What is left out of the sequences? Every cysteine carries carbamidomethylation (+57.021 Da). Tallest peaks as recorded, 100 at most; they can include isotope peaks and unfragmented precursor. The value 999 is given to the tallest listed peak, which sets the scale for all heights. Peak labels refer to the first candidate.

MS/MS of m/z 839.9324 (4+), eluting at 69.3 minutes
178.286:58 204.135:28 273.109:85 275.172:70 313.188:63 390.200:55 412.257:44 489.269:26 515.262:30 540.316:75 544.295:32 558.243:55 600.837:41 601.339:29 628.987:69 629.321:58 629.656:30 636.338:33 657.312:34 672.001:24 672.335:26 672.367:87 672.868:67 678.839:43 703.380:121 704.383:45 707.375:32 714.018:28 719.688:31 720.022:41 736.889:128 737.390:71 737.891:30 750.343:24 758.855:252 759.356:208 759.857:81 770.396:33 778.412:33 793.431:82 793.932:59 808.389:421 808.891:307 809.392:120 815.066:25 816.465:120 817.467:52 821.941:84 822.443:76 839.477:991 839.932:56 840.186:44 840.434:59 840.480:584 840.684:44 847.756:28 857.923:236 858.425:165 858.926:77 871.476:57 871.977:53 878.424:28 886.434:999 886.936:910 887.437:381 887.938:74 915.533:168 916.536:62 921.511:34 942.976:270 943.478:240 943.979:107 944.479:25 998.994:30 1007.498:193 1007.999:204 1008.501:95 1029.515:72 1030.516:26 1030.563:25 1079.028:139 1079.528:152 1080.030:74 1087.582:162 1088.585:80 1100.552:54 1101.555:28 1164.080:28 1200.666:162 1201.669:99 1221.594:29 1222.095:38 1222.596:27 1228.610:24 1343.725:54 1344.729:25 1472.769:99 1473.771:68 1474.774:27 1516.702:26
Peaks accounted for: 204.135 (y2), 275.172 (y3), 390.200 (y4), 489.269 (y5), 636.338 (y6), 707.375 (y7), 778.412 (y8), 1029.515 (y11), 515.262 (y11++), 1100.552 (y12), 1228.610 (y13), 678.839 (y14++), 1516.702 (y15), 758.855 (y15++), 808.389 (y16++), 857.923 (y17++), 886.434 (y18++), 942.976 (y19++), 628.987 (y19+++), 1007.498 (y20++), 672.001 (y20+++), 1079.028 (y21++), 719.688 (y21+++), 1164.080 (y23++), 1221.594 (y24++), 847.756 (y25+++), 313.188 (b3), 412.257 (b4), 540.316 (b5), 703.380 (b6), 816.465 (b7), 915.533 (b8), 1030.563 (b9), 1087.582 (b10), 1200.666 (b11), 1343.725 (b12), 1472.769 (b13), 750.343 (y15-NH3++), 998.994 (y20-NH3++), 839.932 (prec++++), 273.109 (int E(me)E), 629.321 (y19+++ M+1), 629.656 (y19+++ M+2), 672.335 (y20+++ M+1), 704.383 (b6 M+1), 720.022 (y21+++ M+1), 759.356 (y15++ M+1), 759.857 (y15++ M+2), 808.891 (y16++ M+1), 809.392 (y16++ M+2), 817.467 (b7 M+1), 840.186 (prec++++ M+1), 840.434 (prec++++ M+2), 840.684 (prec++++ M+3), 858.425 (y17++ M+1), 858.926 (y17++ M+2), 886.936 (y18++ M+1), 887.437 (y18++ M+2), 887.938 (y18++ M+3), 916.536 (b8 M+1), 943.478 (y19++ M+1), 943.979 (y19++ M+2), 944.479 (y19++ M+3), 1007.999 (y20++ M+1), 1008.501 (y20++ M+2), 1030.516 (y11 M+1), 1079.528 (y21++ M+1), 1080.030 (y21++ M+2), 1088.585 (b10 M+1), 1101.555 (y12 M+1), 1201.669 (b11 M+1), 1222.095 (y24++ M+1), 1222.596 (y24++ M+2), 1344.729 (b12 M+1), 1473.771 (b13 M+1), 1474.774 (b13 M+2)
Best candidate: IAQVQYLVDGLE(me)EIGVVCQQAGGHAAFVDAGK (confidence 90%)
PTMs: methylation on E12
Formula: C148H234N40O47S
Theoretical neutral mass: 3355.6871 Da
Matched intensity: 76%
Observed mass: 3355.700 Da
Residues the ladder does not order: I1-Q3, G22-H24, G31-K32

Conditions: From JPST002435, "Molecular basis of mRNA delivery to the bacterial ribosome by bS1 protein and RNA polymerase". The material is from Escherichia coli. Proteolysis: trypsin. Spectra were acquired by HCD fragmentation; the instrument was Orbitrap Fusion Lumos.